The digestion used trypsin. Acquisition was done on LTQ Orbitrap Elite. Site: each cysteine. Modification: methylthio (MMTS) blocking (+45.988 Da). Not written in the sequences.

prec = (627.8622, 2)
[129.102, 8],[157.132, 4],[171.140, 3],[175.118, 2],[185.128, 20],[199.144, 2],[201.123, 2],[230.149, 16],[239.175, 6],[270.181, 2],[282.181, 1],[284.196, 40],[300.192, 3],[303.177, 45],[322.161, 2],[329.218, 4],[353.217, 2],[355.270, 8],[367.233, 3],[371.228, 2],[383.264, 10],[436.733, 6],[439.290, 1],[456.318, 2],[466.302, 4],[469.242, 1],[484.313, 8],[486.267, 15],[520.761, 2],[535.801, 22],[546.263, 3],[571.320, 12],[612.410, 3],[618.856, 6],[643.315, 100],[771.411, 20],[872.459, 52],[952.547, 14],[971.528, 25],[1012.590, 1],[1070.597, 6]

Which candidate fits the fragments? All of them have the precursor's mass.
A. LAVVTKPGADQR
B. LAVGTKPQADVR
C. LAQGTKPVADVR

Best fit: A
Compare the matched b and y ions: 19 for A, 8 for B and 5 for C.

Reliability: 99%
Assignments:
ion	m/z
y1	175.118
y2	303.177
y5	546.263
y6	643.315
y6^2	322.161
y7	771.411
y8	872.459
y8^2	436.733
y9	971.528
y9^2	486.267
y10	1070.597
y10^2	535.801
y11^2	571.320
b2	185.128
b3	284.196
b4	383.264
b5	484.313
b6	612.410
b10	952.547
b5-H2O	466.302
a2	157.132
a4	355.270
a5	456.318
p-H2O^2	618.856
int VV	199.144
int VT	201.123
int TK	230.149
int AVV	270.181
int VVT-H2O	282.181
int VVT	300.192
int VTK	329.218
int AVVT	371.228